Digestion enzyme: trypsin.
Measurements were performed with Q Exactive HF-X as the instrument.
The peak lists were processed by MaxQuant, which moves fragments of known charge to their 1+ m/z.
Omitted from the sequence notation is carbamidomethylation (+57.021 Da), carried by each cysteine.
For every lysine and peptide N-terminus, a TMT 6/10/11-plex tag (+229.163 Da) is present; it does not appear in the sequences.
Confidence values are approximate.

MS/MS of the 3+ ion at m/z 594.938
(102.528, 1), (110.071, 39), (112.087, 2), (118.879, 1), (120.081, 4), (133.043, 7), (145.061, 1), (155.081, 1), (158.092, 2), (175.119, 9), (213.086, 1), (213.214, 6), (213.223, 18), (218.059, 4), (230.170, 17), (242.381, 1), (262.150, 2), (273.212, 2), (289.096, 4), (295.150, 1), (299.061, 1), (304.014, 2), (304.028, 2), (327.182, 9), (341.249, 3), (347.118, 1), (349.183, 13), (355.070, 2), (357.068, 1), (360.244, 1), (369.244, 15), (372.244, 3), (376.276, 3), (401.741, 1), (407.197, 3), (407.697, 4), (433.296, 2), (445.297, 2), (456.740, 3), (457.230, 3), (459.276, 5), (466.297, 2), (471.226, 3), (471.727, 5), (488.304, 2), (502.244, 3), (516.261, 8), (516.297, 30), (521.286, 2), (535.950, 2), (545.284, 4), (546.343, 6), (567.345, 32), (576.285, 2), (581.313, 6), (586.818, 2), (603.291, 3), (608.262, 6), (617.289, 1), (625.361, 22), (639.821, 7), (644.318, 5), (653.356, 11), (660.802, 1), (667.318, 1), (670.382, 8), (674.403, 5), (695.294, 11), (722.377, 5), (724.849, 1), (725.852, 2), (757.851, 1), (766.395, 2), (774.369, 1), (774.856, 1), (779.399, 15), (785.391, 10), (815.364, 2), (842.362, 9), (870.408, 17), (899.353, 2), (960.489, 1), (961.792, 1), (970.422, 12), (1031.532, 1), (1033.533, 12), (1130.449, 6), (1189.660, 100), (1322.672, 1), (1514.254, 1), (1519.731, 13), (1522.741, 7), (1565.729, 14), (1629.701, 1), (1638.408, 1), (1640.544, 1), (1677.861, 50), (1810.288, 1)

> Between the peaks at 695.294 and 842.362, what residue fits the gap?
Difference 147.068, in line with phenylalanine (F) (residue mass 147.068).

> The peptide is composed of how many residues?
Residue count: 16.

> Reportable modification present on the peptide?
No modifications to list.

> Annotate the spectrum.
110.071 imm H | 112.087 imm R-NH3 | 120.081 imm F | 133.043 imm C(cam) | 158.092 y1-NH3 | 175.119 y1 | 230.170 cleaved tag | 262.150 y2 | 273.212 a1 | 289.096 int(CGA) | 327.182 b5²⁺ | 347.118 int(SGSD) | 349.183 y3 | 372.244 b2 | 407.197 b6²⁺ | 459.276 b3 | 471.226 b8²⁺ | 488.304 a4 | 516.297 b4 | 608.262 y6 | 625.361 a5 | 653.356 b5 | 695.294 y7 | 842.362 y8 | 870.408 b7 | 970.422 y10 | 1130.449 y11

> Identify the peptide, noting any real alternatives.
* AASGHCGAFSGSDSSR [0.99]

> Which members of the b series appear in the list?
b2, b3, b4, b5, b6, b7 and b8.

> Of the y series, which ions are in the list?
y1, y2, y3, y6, y7, y8, y10 and y11.

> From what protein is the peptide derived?
Constitutive coactivator of PPAR-gamma-like protein 1 (FAM120A, Q9NZB2), residues 914 to 929.